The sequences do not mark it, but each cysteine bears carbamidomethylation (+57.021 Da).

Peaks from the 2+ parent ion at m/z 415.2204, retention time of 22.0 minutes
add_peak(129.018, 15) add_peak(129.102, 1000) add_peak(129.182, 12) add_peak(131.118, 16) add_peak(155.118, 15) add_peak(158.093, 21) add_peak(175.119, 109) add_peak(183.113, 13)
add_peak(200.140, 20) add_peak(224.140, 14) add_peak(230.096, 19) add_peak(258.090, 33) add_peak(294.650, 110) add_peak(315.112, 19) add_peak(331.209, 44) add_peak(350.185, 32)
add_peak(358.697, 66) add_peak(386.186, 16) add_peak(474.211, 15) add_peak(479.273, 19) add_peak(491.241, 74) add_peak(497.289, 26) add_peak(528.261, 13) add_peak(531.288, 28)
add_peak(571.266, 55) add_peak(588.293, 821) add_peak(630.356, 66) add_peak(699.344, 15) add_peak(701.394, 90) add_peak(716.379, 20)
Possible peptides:
1. [+42.0106]-AKPCGVR | confident, 99%
PTMs: acetylation on the N-terminus; Formula: C34H60N12O10S; Calculated monoisotopic mass: 828.4276 Da; Explained intensity: 51%; Bond coverage: 5 of 6; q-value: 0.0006; Protein: Proteasome activator complex subunit 2 (PSME2, Q9UL46); Protein positions: 2-8; Measured neutral mass: 828.426 Da; Residues the ladder does not order: G5-V6
Peak annotations: 588.293 (y5+), 294.650 (y5++), 175.119 (y1+), 491.241 (y4+), 358.697 (y6++), 571.266 (y5-NH3+), 331.209 (y3+), 258.090 (PC internal), 350.185 (y6-NH3++), 158.093 (y1-NH3+), 315.112 (PCG internal), 230.096 (PC-CO internal), 386.186 (KPC internal), 474.211 (y4-NH3+), 224.140 (b2-H2O+)

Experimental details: The sample analysed here came from Homo sapiens. For digestion, trypsin was used. Source instrument: Q Exactive HF.